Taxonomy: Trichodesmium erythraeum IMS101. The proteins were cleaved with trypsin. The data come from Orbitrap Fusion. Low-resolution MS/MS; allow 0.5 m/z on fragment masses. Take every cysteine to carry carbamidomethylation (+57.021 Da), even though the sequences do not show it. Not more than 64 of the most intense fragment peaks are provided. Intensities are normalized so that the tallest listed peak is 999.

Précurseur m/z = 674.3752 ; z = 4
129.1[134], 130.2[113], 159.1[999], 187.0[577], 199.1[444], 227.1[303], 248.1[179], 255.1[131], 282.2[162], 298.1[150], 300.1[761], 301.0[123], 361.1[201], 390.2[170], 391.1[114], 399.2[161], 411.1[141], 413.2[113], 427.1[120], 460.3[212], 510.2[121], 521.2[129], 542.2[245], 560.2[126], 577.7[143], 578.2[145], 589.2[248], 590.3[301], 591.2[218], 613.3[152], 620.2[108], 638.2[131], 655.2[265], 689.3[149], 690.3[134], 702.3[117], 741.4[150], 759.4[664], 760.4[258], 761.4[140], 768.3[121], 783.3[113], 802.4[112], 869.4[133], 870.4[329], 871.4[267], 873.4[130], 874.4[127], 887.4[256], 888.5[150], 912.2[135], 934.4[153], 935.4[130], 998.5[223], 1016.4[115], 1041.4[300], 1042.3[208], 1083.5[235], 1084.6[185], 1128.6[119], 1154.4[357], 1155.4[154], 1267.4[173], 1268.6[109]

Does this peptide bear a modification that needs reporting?
No.

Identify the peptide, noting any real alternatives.
SVLLPEAEDLKEEILQQGLEVITK
Match probability: 0.99

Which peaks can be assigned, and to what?
159.1 a2, 300.1 b3, 759.4 y7, 187.0 b2, 760.4 y7 13C, 887.4 y8, 589.2 y5, 998.5 y9-NH3, 460.3 y4, 361.1 y3, 248.1 y2, 282.2 b3-H2O, 741.4 y7-H2O or y13-H2O++, 888.5 y8 13C, 869.4 y8-H2O, 510.2 b5, 1128.6 y10, 702.3 y6, 413.2 b4

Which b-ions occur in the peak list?
b2, b3, b4 and b5.

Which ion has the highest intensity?
m/z 159.1 is a2: the first 2 residues (SV), charge 1+, minus CO.

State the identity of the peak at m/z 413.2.
The signal at m/z 413.2 is annotated b4: the first 4 residues (SVLL), charge 1+.